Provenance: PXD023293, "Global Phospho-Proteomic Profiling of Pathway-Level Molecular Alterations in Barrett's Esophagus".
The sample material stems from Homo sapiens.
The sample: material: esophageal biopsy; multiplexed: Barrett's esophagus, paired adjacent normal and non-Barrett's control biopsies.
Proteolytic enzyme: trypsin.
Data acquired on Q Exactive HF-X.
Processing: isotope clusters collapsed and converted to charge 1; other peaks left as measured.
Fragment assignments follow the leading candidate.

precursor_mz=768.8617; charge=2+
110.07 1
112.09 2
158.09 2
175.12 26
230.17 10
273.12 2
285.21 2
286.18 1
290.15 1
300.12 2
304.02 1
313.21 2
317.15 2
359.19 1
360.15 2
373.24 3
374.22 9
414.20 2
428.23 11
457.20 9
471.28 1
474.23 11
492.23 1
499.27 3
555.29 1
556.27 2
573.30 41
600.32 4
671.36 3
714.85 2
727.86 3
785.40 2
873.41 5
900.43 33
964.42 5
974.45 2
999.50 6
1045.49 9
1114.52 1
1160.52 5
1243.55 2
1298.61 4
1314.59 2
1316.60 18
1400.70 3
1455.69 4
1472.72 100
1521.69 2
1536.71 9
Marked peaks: 112.09: imm. R-NH3, 158.09: y1-NH3, 175.12: y1, 230.17: whole tag, 273.12: y2-NH3, 290.15: y2, 300.12: internal-PSD, 360.15: y3-NH3, 428.23: b2-CH4SO, 457.20: y4-NH3, 474.23: y4, 492.23: b2, 499.27: b3-CH4SO, 555.29: y5-H2O, 556.27: y5-NH3, 573.30: y5, 600.32: b4-CH4SO, 671.36: b5-CH4SO, 785.40: b6-CH4SO, 873.41: y8, 900.43: b7-CH4SO, 964.42: b7, 974.45: y9, 999.50: b8-CH4SO, 1045.49: y10, 1160.52: y11, 1298.61: b11-CH4SO, 1536.71: precursor
Proposed sequence: (+229.16)-M(+15.99)DATANDVPSDR
Probability correct: 99%
PTMs: a TMT 6/10/11-plex tag on the N-terminus and oxidation on M1
Monoisotopic mass: 1535.7089 Da
Matched intensity: 57%
Backbone bonds with an ion: 8 of 11
Protein match: Protein disulfide-isomerase A4 (PDIA4, P13667)
Protein positions: 583-594
Taxon: Homo sapiens
Measured neutral mass: 1535.709 Da
Residues the ladder does not order: A5-D7, P9-S10